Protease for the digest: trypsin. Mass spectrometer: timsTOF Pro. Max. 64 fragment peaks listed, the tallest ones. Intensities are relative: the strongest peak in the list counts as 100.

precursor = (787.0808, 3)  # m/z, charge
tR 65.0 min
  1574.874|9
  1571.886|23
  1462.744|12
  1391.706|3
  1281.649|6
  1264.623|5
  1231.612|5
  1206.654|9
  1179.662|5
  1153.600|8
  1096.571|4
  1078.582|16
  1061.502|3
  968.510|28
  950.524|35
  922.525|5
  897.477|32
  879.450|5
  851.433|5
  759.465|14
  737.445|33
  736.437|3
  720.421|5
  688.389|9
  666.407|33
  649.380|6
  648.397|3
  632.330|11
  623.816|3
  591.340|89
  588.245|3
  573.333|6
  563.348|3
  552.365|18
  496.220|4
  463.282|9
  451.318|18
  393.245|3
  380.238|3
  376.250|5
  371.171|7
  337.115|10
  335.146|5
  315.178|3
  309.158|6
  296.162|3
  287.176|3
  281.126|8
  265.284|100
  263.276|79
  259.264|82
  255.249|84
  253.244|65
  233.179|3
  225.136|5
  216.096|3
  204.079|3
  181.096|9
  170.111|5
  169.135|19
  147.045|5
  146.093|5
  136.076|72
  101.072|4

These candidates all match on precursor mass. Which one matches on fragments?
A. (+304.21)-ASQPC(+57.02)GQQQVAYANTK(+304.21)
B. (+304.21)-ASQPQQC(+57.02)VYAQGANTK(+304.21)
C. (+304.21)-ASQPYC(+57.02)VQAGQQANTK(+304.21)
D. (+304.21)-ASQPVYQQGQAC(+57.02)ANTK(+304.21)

D, peptide (+304.21)-ASQPVYQQGQAC(+57.02)ANTK(+304.21).

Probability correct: 99%
What each peak is: immonium Q = 101.072; immonium Y = 136.076; SQ internal = 216.096; b1 = 376.250; y1 = 451.318; b2 = 463.282; y2 = 552.365; a3 = 563.348; b3-H2O = 573.333; b3 = 591.340; y3-H2O = 648.397; y3-NH3 = 649.380; y3 = 666.407; b4 = 688.389; y4-NH3 = 720.421; y4 = 737.445; y5 = 897.477; a6 = 922.525; b6 = 950.524; y6 = 968.510; b7 = 1078.582; y7 = 1096.571; y8 = 1153.600; y9-NH3 = 1264.623; y9 = 1281.649; b10 = 1391.706; b11 = 1462.744